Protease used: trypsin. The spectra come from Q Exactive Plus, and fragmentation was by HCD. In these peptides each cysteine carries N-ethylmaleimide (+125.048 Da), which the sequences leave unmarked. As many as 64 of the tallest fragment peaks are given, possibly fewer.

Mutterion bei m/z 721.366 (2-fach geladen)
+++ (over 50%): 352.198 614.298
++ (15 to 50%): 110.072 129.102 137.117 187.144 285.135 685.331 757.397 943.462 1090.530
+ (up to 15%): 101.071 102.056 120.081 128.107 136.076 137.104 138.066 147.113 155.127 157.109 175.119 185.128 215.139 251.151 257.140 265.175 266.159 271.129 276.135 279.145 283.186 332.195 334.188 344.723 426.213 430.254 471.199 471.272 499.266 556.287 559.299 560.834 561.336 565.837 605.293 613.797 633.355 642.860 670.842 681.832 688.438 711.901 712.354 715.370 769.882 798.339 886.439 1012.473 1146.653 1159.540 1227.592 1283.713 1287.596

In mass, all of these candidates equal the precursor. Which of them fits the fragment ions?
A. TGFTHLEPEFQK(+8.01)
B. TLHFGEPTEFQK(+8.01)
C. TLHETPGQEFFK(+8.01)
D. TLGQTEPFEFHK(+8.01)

Option B, TLHFGEPTEFQK(+8.01). Match counts for b and y ions: 8 for A, 19 for B, 8 for C and 7 for D.

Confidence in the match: 99%
Interpreted peaks:
y1 155.127
y2 283.186
y3 430.254
y4 559.299
y6 757.397
y7 886.439
y8 943.462
y9 1090.530
y10 1227.592
y10^2 614.298
y11^2 670.842
b2 215.139
b3 352.198
b4 499.266
b5 556.287
b6 685.331
b9 1012.473
b10 1159.540
b11 1287.596
y1-H2O 137.117
y2-H2O 265.175
y2-NH3 266.159
y10-H2O^2 605.293
b3-H2O 334.188
a2 187.144
a4 471.272
precursor-H2O^2 712.354
internal-LH 251.151
internal-HF-CO 257.140
internal-FQ 276.135
internal-HF 285.135
internal-HFGE 471.199
immonium Q 101.071
immonium E 102.056
immonium H 110.072
immonium F 120.081